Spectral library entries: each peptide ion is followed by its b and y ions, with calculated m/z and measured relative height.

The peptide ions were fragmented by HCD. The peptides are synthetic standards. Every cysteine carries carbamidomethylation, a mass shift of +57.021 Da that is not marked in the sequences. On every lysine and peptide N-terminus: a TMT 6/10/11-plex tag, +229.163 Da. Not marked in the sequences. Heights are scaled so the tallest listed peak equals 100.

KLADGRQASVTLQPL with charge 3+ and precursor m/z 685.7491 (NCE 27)
229.155 93 y2
443.792 5 b4++
693.417 2 b9++
742.951 5 b10++
793.475 16 b11++
850.017 28 b12++
886.576 5 b4
914.046 100 b13++

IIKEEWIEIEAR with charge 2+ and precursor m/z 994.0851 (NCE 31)
175.119 40 y1
246.156 100 y2
343.254 47 b1
375.199 10 y3
456.338 23 b2
488.283 44 y4
617.325 12 y5
629.384 9 b6++
685.926 10 b7++
730.409 9 y6
750.447 30 b8++
766.420 12 y10++
806.989 22 b9++
813.596 21 b3
822.962 28 y11++
871.511 30 b10++
907.029 27 b11++
942.639 21 b4
1045.531 20 y8
1071.681 30 b5
1174.574 18 y9
1257.761 15 b6
1370.845 16 b7
1499.887 28 b8
1531.832 14 y10
1612.971 10 b9
1644.916 19 y11
1742.014 24 b10
1813.051 11 b11

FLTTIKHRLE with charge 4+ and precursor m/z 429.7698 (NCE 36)
148.060 2 y1
261.145 2 y2
277.656 10 y4++
304.526 3 y5+++
342.220 1 y6+++
375.903 1 y7+++
377.239 100 b1
417.246 9 y3
447.280 2 y9+++
456.285 88 y5++
485.978 1 b8+++
490.323 55 b2
512.827 53 y6++
554.305 26 y4
563.351 70 y7++
581.884 4 b6++
591.370 17 b3
613.875 23 y8++
670.417 2 y9++
692.418 11 b4

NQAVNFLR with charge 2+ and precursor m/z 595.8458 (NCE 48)
175.119 100 y1
288.203 11 y2
344.213 51 b1
435.271 9 y3
472.272 77 b2
543.309 96 b3
549.314 9 y4
642.377 49 b4
719.420 9 y6
756.420 45 b5

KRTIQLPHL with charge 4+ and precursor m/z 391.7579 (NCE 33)
132.102 12 y1
248.515 1 b2+++
269.161 7 y2
282.197 2 b3+++
319.892 4 b4+++
362.578 100 b5+++
366.214 7 y3
400.273 86 b6+++
422.792 2 b3++
432.624 26 b7+++
478.310 6 b8+++
479.334 6 b4++
543.363 54 b5++
599.905 37 b6++
648.432 2 b7++